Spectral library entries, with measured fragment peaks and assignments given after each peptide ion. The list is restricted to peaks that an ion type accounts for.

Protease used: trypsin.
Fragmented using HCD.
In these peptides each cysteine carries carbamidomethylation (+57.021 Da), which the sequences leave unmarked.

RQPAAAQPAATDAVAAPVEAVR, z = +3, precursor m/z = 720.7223
169.097 = 7 "internal PA"
175.119 = 4 "y1"
217.082 = 3 "internal TD"
240.134 = 9 "internal PAA"
285.167 = 4 "b2"
288.119 = 6 "internal ATD"
298.169 = 4 "b6++"
335.698 = 6 "y6++"
341.182 = 4 "internal PAAT"
345.224 = 4 "y3"
359.156 = 3 "internal AATD"
362.198 = 8 "b7++"
410.725 = 12 "b8++"
439.230 = 3 "internal PAAAQ"
446.243 = 14 "b9++"
453.257 = 3 "b4"
456.209 = 18 "internal PAATD"
474.267 = 2 "y4"
481.762 = 14 "b10++"
523.280 = 3 "b11-H2O++"
524.293 = 8 "b5"
527.246 = 7 "internal PAATDA"
532.286 = 6 "b11++"
580.794 = 7 "b12-H2O++"
589.799 = 14 "b12++"
595.331 = 12 "b6"
616.312 = 8 "b13-H2O++"
625.318 = 21 "b13++"
665.846 = 3 "b14-H2O++"
670.388 = 69 "y6"
674.852 = 5 "b14++"
695.394 = 7 "a7"
701.367 = 3 "b15-H2O++"
710.374 = 4 "b15++"
723.389 = 94 "b7"
741.425 = 53 "y7"
812.462 = 100 "y8"
863.484 = 2 "a9"
891.478 = 15 "b9"
911.530 = 35 "y9"
934.521 = 3 "a10"
962.516 = 16 "b10"
982.567 = 19 "y10"
1063.563 = 3 "b11"
1097.593 = 15 "y11"
1178.589 = 7 "b12"
1198.641 = 13 "y12"
1249.625 = 13 "b13"
1269.677 = 8 "y13"
1437.767 = 4 "y15"
1490.768 = 3 "b16"
Estimated confidence: 99%